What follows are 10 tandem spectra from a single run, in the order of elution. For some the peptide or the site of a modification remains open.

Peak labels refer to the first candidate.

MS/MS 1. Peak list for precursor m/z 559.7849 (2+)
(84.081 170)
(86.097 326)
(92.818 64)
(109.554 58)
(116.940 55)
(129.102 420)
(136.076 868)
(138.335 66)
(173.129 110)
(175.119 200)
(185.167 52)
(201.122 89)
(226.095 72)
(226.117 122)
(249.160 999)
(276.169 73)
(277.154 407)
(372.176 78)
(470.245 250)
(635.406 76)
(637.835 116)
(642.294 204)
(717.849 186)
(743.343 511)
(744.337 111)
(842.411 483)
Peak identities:
| m/z | ion |
|---|---|
| 175.119 | y1 +R |
| 276.169 | y2 +T |
| 470.245 | y4 +GH |
| 642.294 | y6 +GD |
| 743.343 | y7 +T |
| 372.176 | y7 2+ |
| 842.411 | y8 +V |
| 277.154 | b2 +YI |
| 249.160 | a2 |
| 173.129 | internal VT-CO |
| 201.122 | internal VT |
| 86.097 | imm L/I |
| 136.076 | imm Y |
Shortlist:
* YIVTGDGHTR	very high, 99%

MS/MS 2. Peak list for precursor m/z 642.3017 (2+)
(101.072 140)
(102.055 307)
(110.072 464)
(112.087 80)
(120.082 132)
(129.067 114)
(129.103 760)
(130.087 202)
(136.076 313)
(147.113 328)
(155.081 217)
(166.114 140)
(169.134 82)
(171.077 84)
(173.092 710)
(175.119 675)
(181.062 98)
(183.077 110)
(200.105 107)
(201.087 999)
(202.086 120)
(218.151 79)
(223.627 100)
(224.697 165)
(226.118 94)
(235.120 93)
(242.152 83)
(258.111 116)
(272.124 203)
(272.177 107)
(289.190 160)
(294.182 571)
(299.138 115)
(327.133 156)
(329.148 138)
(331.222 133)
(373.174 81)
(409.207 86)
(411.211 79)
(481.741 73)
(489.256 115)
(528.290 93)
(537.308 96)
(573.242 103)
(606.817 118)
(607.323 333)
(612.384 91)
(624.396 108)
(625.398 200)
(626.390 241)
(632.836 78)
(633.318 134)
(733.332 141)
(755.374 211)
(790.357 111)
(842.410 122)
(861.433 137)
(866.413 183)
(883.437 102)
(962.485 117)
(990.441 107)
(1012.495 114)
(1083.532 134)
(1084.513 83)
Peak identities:
| m/z | ion |
|---|---|
| 147.113 | y1 +K |
| 294.182 | y2 +F |
| 409.207 | y3 +D |
| 537.308 | y4 +K |
| 755.374 | y6 +SM |
| 883.437 | y7 +Q |
| 1083.532 | y9 +AE |
| 201.087 | b2 +AE |
| 272.124 | b3 +A |
| 129.103 | y1-H2O |
| 130.087 | y1-NH3 |
| 866.413 | y7-NH3 |
| 183.077 | b2-H2O |
| 173.092 | a2 |
| 329.148 | internal AEQ |
| 101.072 | imm Q |
| 102.055 | imm E |
| 120.082 | imm F |
Shortlist:
* AEAEQSMKDFK	very high, 99%

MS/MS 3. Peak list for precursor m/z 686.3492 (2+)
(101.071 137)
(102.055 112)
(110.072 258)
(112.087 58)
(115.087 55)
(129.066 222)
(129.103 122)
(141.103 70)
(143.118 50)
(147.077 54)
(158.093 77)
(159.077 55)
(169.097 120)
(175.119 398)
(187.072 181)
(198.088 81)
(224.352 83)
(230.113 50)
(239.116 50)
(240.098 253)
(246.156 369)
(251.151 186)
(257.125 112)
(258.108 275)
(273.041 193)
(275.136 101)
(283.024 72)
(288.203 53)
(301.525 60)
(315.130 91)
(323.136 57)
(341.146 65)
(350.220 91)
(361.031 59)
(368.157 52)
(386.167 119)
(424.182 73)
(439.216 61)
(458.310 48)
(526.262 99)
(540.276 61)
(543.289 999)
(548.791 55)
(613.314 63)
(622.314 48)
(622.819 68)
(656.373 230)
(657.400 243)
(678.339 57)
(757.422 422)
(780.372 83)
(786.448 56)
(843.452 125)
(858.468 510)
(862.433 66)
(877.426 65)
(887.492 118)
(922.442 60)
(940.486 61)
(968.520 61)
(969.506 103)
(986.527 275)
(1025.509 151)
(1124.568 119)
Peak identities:
| m/z | ion |
|---|---|
| 175.119 | y1 +R |
| 246.156 | y2 +A |
| 543.289 | y5 +PAE |
| 656.373 | y6 +L |
| 757.422 | y7 +T |
| 858.468 | y8 +T |
| 986.527 | y9 +Q |
| 622.314 | y11 2+ +EQ |
| 129.066 | b2 +AG |
| 258.108 | b3 +E |
| 386.167 | b4 +Q |
| 158.093 | y1-NH3 |
| 526.262 | y5-NH3 |
| 968.520 | y9-H2O |
| 969.506 | y9-NH3 |
| 548.791 | y10-H2O 2+ |
| 613.314 | y11-H2O 2+ |
| 240.098 | b3-H2O |
| 368.157 | b4-H2O |
| 101.071 | a2 |
| 230.113 | a3 |
| 141.103 | internal PA-CO |
| 159.077 | internal GE-CO |
| 169.097 | internal PA |
| 187.072 | internal GE |
| 257.125 | internal QQ |
| 315.130 | internal GEQ |
| 102.055 | imm E |
| 112.087 | imm R-NH3 |
| 622.819 | y11 2+ 13C |
Shortlist:
* AGEQQTTLPAEAR	very high, 99%

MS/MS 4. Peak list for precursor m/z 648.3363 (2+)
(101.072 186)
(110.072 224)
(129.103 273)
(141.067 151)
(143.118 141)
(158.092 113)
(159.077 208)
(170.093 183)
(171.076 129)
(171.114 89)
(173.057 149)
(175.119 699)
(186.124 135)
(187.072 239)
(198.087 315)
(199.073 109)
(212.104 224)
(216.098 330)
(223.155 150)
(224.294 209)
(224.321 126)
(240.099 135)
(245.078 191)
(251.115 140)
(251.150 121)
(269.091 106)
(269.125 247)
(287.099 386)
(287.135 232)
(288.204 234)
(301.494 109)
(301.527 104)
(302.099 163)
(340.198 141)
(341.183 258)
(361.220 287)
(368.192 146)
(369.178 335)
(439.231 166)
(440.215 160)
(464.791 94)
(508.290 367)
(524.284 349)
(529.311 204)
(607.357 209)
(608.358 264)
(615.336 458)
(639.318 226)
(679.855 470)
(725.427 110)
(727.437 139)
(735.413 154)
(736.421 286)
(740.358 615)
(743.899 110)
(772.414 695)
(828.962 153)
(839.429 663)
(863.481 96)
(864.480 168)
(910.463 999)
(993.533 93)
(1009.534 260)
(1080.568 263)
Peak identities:
| m/z | ion |
|---|---|
| 175.119 | y1 +R |
| 524.284 | y4 +TTF |
| 740.358 | y6 +TD |
| 839.429 | y7 +V |
| 910.463 | y8 +A |
| 1009.534 | y9 +V |
| 1080.568 | y10 +A |
| 216.098 | b2 +QS |
| 287.135 | b3 +A |
| 158.092 | y1-NH3 |
| 198.087 | b2-H2O |
| 199.073 | b2-NH3 |
| 269.125 | b3-H2O |
| 368.192 | b4-H2O |
| 369.178 | b4-NH3 |
| 439.231 | b5-H2O |
| 440.215 | b5-NH3 |
| 101.072 | a1 |
| 141.067 | internal SA-H2O |
| 143.118 | internal AV-CO |
| 159.077 | internal SA |
| 171.114 | internal AV |
Shortlist:
* QSAVAVTDTTFR	very high, 99%

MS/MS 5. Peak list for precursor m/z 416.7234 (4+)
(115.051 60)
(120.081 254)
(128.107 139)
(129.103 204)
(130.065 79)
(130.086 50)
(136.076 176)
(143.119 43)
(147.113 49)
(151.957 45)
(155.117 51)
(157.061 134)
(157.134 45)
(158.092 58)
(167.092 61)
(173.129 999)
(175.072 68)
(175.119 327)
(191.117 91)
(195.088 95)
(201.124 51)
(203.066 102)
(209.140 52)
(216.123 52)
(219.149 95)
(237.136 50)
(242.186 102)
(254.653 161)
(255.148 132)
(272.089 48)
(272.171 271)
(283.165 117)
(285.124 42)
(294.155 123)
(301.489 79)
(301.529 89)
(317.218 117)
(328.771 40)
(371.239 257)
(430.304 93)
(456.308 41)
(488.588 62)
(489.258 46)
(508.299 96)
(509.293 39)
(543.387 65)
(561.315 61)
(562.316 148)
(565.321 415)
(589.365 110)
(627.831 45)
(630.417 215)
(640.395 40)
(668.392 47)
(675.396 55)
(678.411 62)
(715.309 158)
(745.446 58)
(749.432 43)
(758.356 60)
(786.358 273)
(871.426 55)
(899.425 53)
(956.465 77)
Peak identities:
| m/z | ion |
|---|---|
| 175.119 | y1 +R |
| 272.171 | y2 +P |
| 371.239 | y3 +V |
| 508.299 | y4 +H |
| 254.653 | y4 2+ |
| 565.321 | y5 +G |
| 283.165 | y5 2+ |
| 678.411 | y6 +I |
| 749.432 | y7 +A |
| 488.588 | y12 3+ |
| 201.124 | b2 +SI |
| 158.092 | y1-NH3 |
| 255.148 | y2-NH3 |
| 173.129 | a2 |
| 167.092 | internal GH-CO |
| 195.088 | internal GH |
| 209.140 | internal HV-CO |
| 237.136 | internal HV |
| 294.155 | internal GHV |
Shortlist:
* SINERWEAIGHVPR	low, 50%
* SLNERWEAIGHVPR	low, 50%
Likely interfering peptide: SDSLIGLK/2 at m/z 416.74, with y1 147.113, b2 203.066, y3 317.218, y4 430.304, y5 543.387, y6 630.417, y7 745.446

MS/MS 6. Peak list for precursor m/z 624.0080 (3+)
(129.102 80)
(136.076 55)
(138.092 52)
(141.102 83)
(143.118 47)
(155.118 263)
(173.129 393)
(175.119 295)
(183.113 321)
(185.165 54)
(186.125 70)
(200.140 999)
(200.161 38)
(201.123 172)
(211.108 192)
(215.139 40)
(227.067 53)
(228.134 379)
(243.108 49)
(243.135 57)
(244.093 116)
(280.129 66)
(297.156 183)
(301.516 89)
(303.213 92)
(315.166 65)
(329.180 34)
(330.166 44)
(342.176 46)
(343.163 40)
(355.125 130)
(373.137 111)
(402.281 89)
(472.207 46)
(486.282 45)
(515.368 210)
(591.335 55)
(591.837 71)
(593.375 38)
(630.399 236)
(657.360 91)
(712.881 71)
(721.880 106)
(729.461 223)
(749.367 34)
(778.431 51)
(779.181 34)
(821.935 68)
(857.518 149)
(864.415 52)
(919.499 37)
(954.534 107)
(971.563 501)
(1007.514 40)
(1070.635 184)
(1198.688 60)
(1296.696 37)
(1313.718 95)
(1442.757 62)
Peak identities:
| m/z | ion |
|---|---|
| 175.119 | y1 +R |
| 303.213 | y2 +K |
| 402.281 | y3 +V |
| 515.368 | y4 +L |
| 630.399 | y5 +D |
| 729.461 | y6 +V |
| 857.518 | y7 +Q |
| 971.563 | y8 +N |
| 486.282 | y8 2+ |
| 1070.635 | y9 +V |
| 1198.688 | y10 +Q |
| 1313.718 | y11 +D |
| 657.360 | y11 2+ |
| 1442.757 | y12 +E |
| 721.880 | y12 2+ |
| 778.431 | y13 2+ +I |
| 821.935 | y14 2+ +S |
| 228.134 | b2 +NL |
| 315.166 | b3 +S |
| 954.534 | y8-NH3 |
| 591.335 | y10-NH3 2+ |
| 1296.696 | y11-NH3 |
| 712.881 | y12-H2O 2+ |
| 211.108 | b2-NH3 |
| 297.156 | b3-H2O |
| 200.140 | a2 |
| 173.129 | internal LS-CO |
| 183.113 | internal LS-H2O |
| 201.123 | internal LS |
| 215.139 | internal IE-CO |
| 243.108 | internal NQ |
| 243.135 | internal IE |
| 244.093 | internal DQ |
| 330.166 | internal SIE |
| 342.176 | internal QVN |
| 343.163 | internal DQV |
| 355.125 | internal EDQ-H2O |
| 373.137 | internal EDQ |
| 472.207 | internal EDQV |
| 591.837 | y10-NH3 2+ 13C |
Shortlist:
* NLSIEDQVNQVDLVKR	very high, 99%

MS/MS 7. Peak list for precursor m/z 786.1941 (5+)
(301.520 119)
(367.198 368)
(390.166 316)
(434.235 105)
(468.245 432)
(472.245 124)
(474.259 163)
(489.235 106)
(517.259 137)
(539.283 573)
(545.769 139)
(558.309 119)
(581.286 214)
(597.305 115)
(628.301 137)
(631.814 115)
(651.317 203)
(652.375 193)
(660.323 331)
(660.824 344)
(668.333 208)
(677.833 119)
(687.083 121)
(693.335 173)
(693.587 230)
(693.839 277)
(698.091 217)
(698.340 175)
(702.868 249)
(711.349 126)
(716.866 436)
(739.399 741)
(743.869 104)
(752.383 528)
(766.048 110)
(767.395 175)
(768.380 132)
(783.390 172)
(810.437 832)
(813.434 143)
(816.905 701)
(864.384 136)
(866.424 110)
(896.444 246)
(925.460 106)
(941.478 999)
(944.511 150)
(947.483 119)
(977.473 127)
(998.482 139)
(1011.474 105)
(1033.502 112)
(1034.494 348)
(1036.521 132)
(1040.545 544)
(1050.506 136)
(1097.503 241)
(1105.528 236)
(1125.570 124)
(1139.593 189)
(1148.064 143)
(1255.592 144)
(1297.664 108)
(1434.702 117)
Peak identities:
| m/z | ion |
|---|---|
| 367.198 | y3 +YGK |
| 468.245 | y4 +T |
| 539.283 | y5 +A |
| 652.375 | y6 +I |
| 739.399 | y7 +S |
| 810.437 | y8 +A |
| 941.478 | y9 +M |
| 1040.545 | y10 +V |
| 1297.664 | y13 +GTV |
| 1148.064 | y21 2+ |
| 434.235 | b4 |
| 597.305 | b5 +Y |
| 668.333 | b6 +A |
| 896.444 | b8 +VE |
| 1033.502 | b9 +H |
| 517.259 | b9 2+ |
| 545.769 | b10 2+ +G |
| 581.286 | b11 2+ +A |
| 631.814 | b12 2+ +T |
| 660.323 | b13 2+ +G |
| 716.866 | b14 2+ +I |
| 752.383 | b15 2+ +A |
| 816.905 | b16 2+ +E |
| 1011.474 | b19 2+ +PYE |
| 651.317 | b6-NH3 |
| 743.869 | b15-NH3 2+ |
| 390.166 | internal EPY |
| 489.235 | internal PYEV |
| 660.824 | b13 2+ 13C |
Shortlist:
* KAYAYAVEHGATGIAEPYEVKDEHGTVVMASIATYGK	very high, 99%

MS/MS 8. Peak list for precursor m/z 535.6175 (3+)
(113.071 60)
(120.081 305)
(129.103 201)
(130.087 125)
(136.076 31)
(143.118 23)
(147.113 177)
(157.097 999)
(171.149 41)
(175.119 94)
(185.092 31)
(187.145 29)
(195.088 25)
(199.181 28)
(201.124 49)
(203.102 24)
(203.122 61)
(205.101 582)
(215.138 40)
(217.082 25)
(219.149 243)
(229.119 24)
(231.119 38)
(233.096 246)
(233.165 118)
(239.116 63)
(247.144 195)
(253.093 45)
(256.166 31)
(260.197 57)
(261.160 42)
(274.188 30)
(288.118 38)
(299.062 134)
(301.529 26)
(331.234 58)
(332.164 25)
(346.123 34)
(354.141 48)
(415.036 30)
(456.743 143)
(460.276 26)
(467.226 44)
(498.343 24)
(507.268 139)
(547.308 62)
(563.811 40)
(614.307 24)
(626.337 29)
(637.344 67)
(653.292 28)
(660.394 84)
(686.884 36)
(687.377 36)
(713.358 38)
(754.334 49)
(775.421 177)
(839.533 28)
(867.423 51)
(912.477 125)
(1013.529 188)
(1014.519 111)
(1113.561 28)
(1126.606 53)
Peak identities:
| m/z | ion |
|---|---|
| 147.113 | y1 +K |
| 260.197 | y2 +L |
| 331.234 | y3 +A |
| 460.276 | y4 +E |
| 547.308 | y5 +S |
| 660.394 | y6 +L |
| 775.421 | y7 +D |
| 912.477 | y8 +H |
| 456.743 | y8 2+ |
| 1013.529 | y9 +T |
| 507.268 | y9 2+ |
| 1126.606 | y10 +I |
| 563.811 | y10 2+ |
| 637.344 | y11 2+ +F |
| 686.884 | y12 2+ +V |
| 233.096 | b2 +TM |
| 332.164 | b3 +V |
| 129.103 | y1-H2O |
| 130.087 | y1-NH3 |
| 205.101 | a2 |
| 187.145 | internal IT-CO |
| 201.124 | internal LS |
| 203.122 | internal MV-CO |
| 215.138 | internal IT |
| 217.082 | internal SE |
| 219.149 | internal VF-CO |
| 229.119 | internal DL |
| 231.119 | internal MV |
| 233.165 | internal FI-CO |
| 239.116 | internal TH |
| 247.144 | internal VF |
| 253.093 | internal HD |
| 261.160 | internal FI |
| 288.118 | internal SEA |
| 354.141 | internal THD |
| 467.226 | internal ITHD |
| 120.081 | imm F |
Shortlist:
* TMVFITHDLSEALK	very high, 99%

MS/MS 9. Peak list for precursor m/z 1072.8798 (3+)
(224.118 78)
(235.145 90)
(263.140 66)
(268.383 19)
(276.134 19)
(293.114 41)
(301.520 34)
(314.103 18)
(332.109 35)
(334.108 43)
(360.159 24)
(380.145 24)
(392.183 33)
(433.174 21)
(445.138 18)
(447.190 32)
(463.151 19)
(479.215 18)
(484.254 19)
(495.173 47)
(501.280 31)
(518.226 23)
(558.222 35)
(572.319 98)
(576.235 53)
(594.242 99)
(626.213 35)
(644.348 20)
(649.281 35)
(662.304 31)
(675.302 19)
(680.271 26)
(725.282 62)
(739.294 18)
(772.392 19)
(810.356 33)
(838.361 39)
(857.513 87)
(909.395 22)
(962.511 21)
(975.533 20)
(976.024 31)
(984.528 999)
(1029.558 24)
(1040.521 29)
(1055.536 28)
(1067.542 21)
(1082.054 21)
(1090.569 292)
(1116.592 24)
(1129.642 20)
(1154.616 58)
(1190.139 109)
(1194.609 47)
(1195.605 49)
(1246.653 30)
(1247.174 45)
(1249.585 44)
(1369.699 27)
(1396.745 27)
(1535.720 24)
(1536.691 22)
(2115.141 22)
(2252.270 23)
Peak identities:
| m/z | ion |
|---|---|
| 501.280 | y5 |
| 572.319 | y6 +A |
| 772.392 | y8 +AE |
| 984.528 | y18 2+ |
| 1090.569 | y20 2+ +PD |
| 1154.616 | y21 2+ +K |
| 1190.139 | y22 2+ +A |
| 1369.699 | y25 2+ +DMI |
| 263.140 | b2 +VY |
| 392.183 | b3 +E |
| 479.215 | b4 +S |
| 594.242 | b5 +D |
| 725.282 | b6 +M |
| 838.361 | b7 +I |
| 909.395 | b8 +A |
| 1249.585 | b11 +KPD |
| 484.254 | y5-NH3 |
| 1194.609 | y11-NH3 |
| 975.533 | y18-H2O 2+ |
| 976.024 | y18-NH3 2+ |
| 1082.054 | y20-NH3 2+ |
| 576.235 | b5-H2O |
| 235.145 | a2 |
| 276.134 | internal FQ |
| 293.114 | internal YE |
| 332.109 | internal ESD |
| 334.108 | internal SDM |
| 360.159 | internal DMI |
| 380.145 | internal YES |
| 447.190 | internal SDMI |
| 463.151 | internal ESDM |
| 495.173 | internal YESD |
| 1195.605 | y11-NH3 13C |
Shortlist:
* VYESDMIAKPDPGTFQILPWRAEAPGTAR	high, 90%

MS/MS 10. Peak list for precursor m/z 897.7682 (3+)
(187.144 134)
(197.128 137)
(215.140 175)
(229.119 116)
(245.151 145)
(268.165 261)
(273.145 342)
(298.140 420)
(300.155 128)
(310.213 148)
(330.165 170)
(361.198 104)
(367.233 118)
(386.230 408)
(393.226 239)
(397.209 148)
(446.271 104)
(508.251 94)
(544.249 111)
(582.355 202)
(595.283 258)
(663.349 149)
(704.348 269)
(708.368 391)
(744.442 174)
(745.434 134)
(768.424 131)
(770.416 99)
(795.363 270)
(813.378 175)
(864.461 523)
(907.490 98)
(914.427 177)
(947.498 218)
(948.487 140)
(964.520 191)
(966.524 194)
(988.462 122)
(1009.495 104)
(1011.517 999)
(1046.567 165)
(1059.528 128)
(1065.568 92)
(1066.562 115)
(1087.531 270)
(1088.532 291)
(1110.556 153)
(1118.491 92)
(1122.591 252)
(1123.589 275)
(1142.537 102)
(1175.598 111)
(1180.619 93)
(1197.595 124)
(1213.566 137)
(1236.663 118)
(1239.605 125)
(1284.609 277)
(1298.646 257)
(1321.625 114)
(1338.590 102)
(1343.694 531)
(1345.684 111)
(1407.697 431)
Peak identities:
| m/z | ion |
|---|---|
| 393.226 | y3 +FAR |
| 508.251 | y4 +D |
| 595.283 | y5 +S |
| 298.140 | y5 2+ |
| 708.368 | y6 +I |
| 864.461 | y8 +GV |
| 1110.556 | y10 +VM[Oxidation] |
| 1239.605 | y11 +E |
| 1407.697 | y13 +PA |
| 704.348 | y13 2+ |
| 813.378 | b8 |
| 914.427 | b9 +T |
| 1142.537 | b11 +ID |
| 1213.566 | b12 +A |
| 1284.609 | b13 +A |
| 947.498 | y9-CH4SO |
| 1046.567 | y10-CH4SO |
| 1343.694 | y13-CH4SO |
| 795.363 | b8-H2O |
| 1009.495 | b10-H2O |
| 300.155 | internal IDA |
| 330.165 | internal TID |
| 397.209 | internal PAEV |
Shortlist:
* AEHTSSSITIDAAPAEVM[Oxidation]GVISDFAR	high, 90%
Likely interfering peptide: RNPQGGSGSFVPAVVIGTGYGAAVSALR/3 at m/z 896.81, with y4 446.271, y8 744.442, y10 964.520, b10 988.462, y11 1065.568, b11 1087.531, y12 1122.591

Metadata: The analysed material came from Streptomyces peucetius subsp. caesius. Proteolysis was carried out with trypsin. Instrument: Q Exactive HF; fragmentation: HCD.